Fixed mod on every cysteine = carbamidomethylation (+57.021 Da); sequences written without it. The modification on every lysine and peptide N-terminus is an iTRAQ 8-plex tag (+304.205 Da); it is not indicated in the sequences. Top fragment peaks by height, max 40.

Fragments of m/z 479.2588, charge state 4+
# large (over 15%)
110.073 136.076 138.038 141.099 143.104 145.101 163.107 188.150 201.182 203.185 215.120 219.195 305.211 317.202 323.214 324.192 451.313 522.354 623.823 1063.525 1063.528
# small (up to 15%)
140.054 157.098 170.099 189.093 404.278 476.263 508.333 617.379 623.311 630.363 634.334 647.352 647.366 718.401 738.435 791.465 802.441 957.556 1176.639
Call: RADATEDLSEAK (near certain, 99%)
Formula: C66[13C]14H136N22[15N]2O29; Share of listed intensity explained: 42%; Backbone bonds with an ion: 6 of 11; Species: Arachis hypogaea; Measured neutral mass: 1913.006 Da; Residues the ladder does not order: R1-D3, T5-D7, S9-E10
What each peak is:
305.211: whole tag
317.202: y3-H2O(2+)
324.192: b3(2+)
451.313: y1
522.354: y2
623.311: b9-H2O(2+)
623.823: b9-NH3(2+)
630.363: b3-NH3
634.334: y9(2+)
647.366: b3
718.401: b4
738.435: y4
802.441: b5-NH3
1063.528: b7
1176.639: b8

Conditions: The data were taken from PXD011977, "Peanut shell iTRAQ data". The analysed material came from Arachis hypogaea. Cleavage enzyme: trypsin. The instrument in this experiment was TripleTOF 5600.